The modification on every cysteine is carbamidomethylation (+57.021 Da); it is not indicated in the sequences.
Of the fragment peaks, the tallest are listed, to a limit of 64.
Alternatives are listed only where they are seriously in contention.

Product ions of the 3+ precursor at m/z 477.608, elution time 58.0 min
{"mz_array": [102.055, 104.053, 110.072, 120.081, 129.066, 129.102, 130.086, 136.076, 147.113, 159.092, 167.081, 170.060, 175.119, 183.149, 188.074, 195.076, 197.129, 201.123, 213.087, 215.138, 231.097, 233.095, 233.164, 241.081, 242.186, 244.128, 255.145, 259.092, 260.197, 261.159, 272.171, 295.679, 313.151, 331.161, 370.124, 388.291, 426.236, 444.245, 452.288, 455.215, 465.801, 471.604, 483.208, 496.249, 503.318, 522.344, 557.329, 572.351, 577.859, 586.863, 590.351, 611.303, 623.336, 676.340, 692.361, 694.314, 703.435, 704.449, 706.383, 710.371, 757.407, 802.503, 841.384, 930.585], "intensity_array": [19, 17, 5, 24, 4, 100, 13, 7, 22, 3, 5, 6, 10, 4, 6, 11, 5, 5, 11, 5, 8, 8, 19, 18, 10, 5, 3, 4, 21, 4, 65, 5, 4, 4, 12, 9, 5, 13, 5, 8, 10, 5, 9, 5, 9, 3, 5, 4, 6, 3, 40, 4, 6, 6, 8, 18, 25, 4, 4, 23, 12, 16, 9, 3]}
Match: EEEIKVLSDKLK
Confidence: secure, 99%
Lower-ranked matches: none
Monoisotopic mass: 1429.8028 Da
Share of listed intensity explained: 56%
Bonds covered: 10 of 11
From protein: Tropomyosin alpha-1 chain (TPM1, P09493)
Residues: 222-233
Observed mass: 1429.802 Da
Order taken from the database: none
Fragment assignments:
147.113 → y1
260.197 → y2
388.291 → y3
503.318 → y4
590.351 → y5
295.679 → y5++
703.435 → y6
802.503 → y7
465.801 → y8++
522.344 → y9++
586.863 → y10++
259.092 → b2
129.102 → y1-H2O
130.086 → y1-NH3
242.186 → y2-H2O
577.859 → y10-H2O++
241.081 → b2-H2O
370.124 → b3-H2O
483.208 → b4-H2O
611.303 → b5-H2O
710.371 → b6-H2O
102.055 → a1
231.097 → a2
471.604 → prec-H2O+++
313.151 → internal-SDK-H2O
331.161 → internal-SDK
444.245 → internal-LSDK

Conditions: Derived from Homo sapiens. Extracellular matrix remodelling in varicose saphenous veins was compared with normal saphenous veins using proteomics. ECM proteins were sequentially extracted with NaCl and guanidine hydrochloride from tissue of six patients per group. Experimental condition: material: saphenous vein tissue; clinical group: varicose vein; extract: 4 M guanidine hydrochloride extract. Ions fragmented via HCD.